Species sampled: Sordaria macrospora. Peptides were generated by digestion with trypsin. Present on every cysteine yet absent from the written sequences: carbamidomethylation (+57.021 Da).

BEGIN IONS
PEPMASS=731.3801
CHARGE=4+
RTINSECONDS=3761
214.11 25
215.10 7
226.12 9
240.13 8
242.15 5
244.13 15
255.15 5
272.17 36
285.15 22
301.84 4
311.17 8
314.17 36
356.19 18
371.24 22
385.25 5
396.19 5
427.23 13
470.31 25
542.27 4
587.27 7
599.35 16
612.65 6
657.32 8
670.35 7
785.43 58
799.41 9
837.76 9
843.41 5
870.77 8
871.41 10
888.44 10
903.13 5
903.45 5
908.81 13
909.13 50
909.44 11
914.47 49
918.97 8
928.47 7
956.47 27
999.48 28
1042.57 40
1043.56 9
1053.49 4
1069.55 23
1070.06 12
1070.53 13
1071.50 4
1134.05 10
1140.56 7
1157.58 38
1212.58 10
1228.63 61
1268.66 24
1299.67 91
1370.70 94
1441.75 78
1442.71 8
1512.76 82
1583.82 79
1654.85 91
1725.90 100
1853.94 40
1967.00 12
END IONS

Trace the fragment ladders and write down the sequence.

Taking the precursor at m/z 731.3801 with its charge of 4+, we get a neutral mass of 2921.491 Da.

Series: y; read from: C-terminus; start: water plus a proton (19.018):
y2 272.17: +253.15 = tentatively P + R, order unknown
y3 371.24: +99.07 = V
y4 470.31: +99.07 = V
y5 599.35: +129.04 = E
y6 785.43: +186.08 = W
y7 914.47: +129.04 = E
y8 1042.57: +128.10 = K
y9 1157.58: +115.01 = D
y10 1228.63: +71.05 = A
y11 1299.67: +71.04 = A
y12 1370.70: +71.03 = A
y13 1441.75: +71.05 = A
y15 1583.82: +142.07 = a mass that would fit A + A
y16 1654.85: +71.03 = A
y17 1725.90: +71.05 = A
y18 1853.94: +128.04 = Q
y19 1967.00: +113.06 = L/I
Whole peptide (MH+) minus the last y ion: 955.50 = residues left unassigned

Stepping through the b ions from the N-terminus, beginning from a proton (1.007):
b 314.17: +313.16 = residues left unassigned
b 956.47: +642.30 = residues left unassigned
b 1069.55: +113.08 = L/I
b 1268.66: +199.11 = tentatively A + Q, order unknown

Putting the steps together: [313.16 Da][642.30 Da]LQAA[142.07 Da]AAAADKEWEVV[253.15 Da]. This is not a full sequence. Read L as L or I.

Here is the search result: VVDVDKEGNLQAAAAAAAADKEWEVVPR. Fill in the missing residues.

313.16 Da is VVD, whose residues add up to 313.164.
642.30 Da is VDKEGN, whose residues add up to 642.297.
142.07 Da is AA, whose residues add up to 142.074.
253.15 Da is PR, whose residues add up to 253.154.
Peptide mass: 2921.488 Da (calculated).

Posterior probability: 0.99
Peaks accounted for: 272.17 is y2; 371.24 is y3; 470.31 is y4; 599.35 is y5; 785.43 is y6; 914.47 is y7; 1042.57 is y8; 1157.58 is y9; 1228.63 is y10; 1299.67 is y11; 1370.70 is y12; 1441.75 is y13; 1512.76 is y14; 1583.82 is y15; 1654.85 is y16; 1725.90 is y17; 1853.94 is y18; 1967.00 is y19; 1134.05 is y22 2+; 314.17 is b3; 956.47 is b9; 1069.55 is b10; 1268.66 is b12; 670.35 is b13 2+; 255.15 is y2-NH3; 1140.56 is y9-NH3; 918.97 is y18-NH3 2+; 215.10 is internal VD; 242.15 is internal LQ; 244.13 is internal DK; 285.15 is internal GNL; 356.19 is internal NLQ; 427.23 is internal NLQA